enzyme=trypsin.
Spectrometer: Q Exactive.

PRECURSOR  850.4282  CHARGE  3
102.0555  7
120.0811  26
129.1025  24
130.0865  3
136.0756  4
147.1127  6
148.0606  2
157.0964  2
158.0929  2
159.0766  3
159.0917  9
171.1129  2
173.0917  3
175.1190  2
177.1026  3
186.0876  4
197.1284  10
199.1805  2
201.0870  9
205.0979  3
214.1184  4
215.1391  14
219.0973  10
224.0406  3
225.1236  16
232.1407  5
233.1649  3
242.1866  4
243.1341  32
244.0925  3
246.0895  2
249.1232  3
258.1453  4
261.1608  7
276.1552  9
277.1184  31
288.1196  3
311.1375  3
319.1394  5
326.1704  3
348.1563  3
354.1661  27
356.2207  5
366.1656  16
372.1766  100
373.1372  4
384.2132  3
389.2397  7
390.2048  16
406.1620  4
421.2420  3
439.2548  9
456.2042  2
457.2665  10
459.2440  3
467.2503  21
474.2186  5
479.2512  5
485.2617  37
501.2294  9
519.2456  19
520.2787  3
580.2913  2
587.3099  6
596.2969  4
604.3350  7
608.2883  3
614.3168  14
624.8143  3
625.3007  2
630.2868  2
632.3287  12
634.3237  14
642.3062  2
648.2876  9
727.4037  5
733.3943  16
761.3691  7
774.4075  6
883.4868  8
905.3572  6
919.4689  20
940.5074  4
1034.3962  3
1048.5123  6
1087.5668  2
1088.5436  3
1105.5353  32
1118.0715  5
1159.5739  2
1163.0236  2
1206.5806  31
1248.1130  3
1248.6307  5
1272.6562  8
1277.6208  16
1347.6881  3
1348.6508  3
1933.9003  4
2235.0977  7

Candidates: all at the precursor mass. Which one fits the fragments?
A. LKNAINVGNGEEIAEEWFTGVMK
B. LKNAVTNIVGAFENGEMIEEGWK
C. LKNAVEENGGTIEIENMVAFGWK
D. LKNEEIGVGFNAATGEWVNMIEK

It's D: LKNEEIGVGFNAATGEWVNMIEK.

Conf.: very strong, 99%
Labelled peaks:
- 102.0555: Imm-E
- 120.0811: Imm-F
- 129.1025: y1-H2O
- 130.0865: y1-NH3
- 147.1127: y1
- 159.0917: Imm-W
- 214.1184: int(GVG)
- 242.1866: b2
- 258.1453: y2-H2O
- 276.1552: y2
- 288.1196: int(TGE)
- 319.1394: int(GFN)
- 354.1661: int(EEI-H2O)
- 372.1766: int(EEI)
- 373.1372: int(NEE)
- 389.2397: y3
- 501.2294: int(KNEE)
- 520.2787: y4
- 596.2969: b5-H2O
- 614.3168: b5
- 634.3237: y5
- 727.4037: b6
- 733.3943: y6
- 883.4868: b8
- 919.4689: y7
- 940.5074: b9
- 1048.5123: y8
- 1087.5668: b10
- 1105.5353: y9
- 1206.5806: y10
- 1272.6562: b12
- 1277.6208: y11
- 1348.6508: y12